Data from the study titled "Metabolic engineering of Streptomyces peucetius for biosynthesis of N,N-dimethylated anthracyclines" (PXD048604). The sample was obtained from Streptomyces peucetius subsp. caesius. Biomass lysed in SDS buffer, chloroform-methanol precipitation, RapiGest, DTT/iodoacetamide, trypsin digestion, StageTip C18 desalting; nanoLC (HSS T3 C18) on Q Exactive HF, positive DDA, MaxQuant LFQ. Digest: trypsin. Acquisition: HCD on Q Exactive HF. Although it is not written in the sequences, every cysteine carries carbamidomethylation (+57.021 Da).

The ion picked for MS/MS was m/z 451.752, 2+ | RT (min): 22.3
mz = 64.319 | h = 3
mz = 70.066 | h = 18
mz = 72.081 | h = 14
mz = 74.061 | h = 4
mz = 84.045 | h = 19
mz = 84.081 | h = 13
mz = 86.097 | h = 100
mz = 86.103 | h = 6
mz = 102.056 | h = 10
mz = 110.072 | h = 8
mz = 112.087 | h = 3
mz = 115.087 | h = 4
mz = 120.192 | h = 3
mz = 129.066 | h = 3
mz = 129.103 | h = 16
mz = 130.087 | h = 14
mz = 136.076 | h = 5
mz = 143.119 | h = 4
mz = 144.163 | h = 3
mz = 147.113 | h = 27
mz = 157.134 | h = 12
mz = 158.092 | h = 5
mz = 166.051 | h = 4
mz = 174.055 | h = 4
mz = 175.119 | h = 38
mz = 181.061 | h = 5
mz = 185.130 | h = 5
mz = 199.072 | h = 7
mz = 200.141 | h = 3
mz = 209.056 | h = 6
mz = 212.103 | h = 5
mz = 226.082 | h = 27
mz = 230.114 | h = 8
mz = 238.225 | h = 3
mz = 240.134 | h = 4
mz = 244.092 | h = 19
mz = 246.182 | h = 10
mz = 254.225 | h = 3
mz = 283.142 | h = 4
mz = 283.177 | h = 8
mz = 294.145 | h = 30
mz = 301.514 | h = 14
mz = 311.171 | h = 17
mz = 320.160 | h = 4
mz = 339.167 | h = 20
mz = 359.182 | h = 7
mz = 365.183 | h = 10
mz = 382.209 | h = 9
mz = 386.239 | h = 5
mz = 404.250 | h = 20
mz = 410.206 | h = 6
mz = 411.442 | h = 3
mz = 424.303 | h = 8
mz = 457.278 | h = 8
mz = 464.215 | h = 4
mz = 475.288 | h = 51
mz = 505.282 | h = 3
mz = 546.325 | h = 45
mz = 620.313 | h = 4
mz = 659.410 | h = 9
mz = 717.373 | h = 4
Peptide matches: {"ENLAAGTVK": "very high, 99%"}
Chemical formula: C38H67N11O14
Calculated monoisotopic mass: 901.4869 Da
Intensity explained: 64%
Cleavages seen: 6 of 8
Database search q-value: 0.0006
Neutral mass: 901.489 Da
Labelled peaks: 86.097 [L/I immonium], 475.288 [y5], 546.325 [y6], 226.082 [b2-H2O], 147.113 [y1], 404.250 [y4], 339.167 [b3-H2O], 84.045 [E-H2O immonium], 244.092 [b2], 129.103 [y1-H2O], 72.081 [V immonium], 130.087 [y1-NH3], 84.081 [K-NH3 immonium], 157.134 [int LA-CO], 246.182 [y2], 102.056 [a1], 659.410 [y7], 457.278 [y5-H2O], 230.114 [int AGT], 410.206 [b4-H2O], 386.239 [y4-H2O], 185.130 [int LA], 212.103 [int AGT-H2O], 74.061 [T immonium], 129.066 [int AG]